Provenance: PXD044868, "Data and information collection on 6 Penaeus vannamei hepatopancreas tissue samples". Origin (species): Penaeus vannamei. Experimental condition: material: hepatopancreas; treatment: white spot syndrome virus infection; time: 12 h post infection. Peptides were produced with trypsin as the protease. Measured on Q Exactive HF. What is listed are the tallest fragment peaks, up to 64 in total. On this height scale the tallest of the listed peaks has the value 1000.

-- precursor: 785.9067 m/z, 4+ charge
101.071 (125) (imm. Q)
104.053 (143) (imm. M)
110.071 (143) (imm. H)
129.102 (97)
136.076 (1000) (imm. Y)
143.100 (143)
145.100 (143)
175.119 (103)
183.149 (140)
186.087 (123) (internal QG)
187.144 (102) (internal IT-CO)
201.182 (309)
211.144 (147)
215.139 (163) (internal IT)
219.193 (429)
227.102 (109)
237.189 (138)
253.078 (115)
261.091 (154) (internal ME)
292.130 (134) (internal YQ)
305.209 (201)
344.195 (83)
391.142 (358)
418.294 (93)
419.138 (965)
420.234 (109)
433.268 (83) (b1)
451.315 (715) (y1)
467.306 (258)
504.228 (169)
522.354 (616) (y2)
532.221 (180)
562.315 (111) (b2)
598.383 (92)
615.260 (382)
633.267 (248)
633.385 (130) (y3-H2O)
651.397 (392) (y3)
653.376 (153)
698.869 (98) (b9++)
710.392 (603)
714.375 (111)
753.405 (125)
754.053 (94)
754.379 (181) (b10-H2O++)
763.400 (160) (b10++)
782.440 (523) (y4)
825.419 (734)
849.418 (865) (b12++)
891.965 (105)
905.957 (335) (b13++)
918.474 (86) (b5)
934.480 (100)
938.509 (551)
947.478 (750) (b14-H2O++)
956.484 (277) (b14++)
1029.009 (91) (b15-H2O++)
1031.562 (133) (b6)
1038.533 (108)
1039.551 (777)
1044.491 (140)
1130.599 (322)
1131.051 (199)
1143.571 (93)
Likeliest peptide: (itraq8)-QEIQDLVHEEGDITYQGVMEAK(itraq8) (99%)
Mods: an iTRAQ 8-plex tag on the N-terminus and an iTRAQ 8-plex tag on K22
Formula: C122[13C]14H218N34[15N]2O46S
Mass error: +0.6 ppm
Precursor neutral mass: 3139.598 Da
Stretches of unproven order: I3-D5, V7-E9, G11-D12, Y15-V18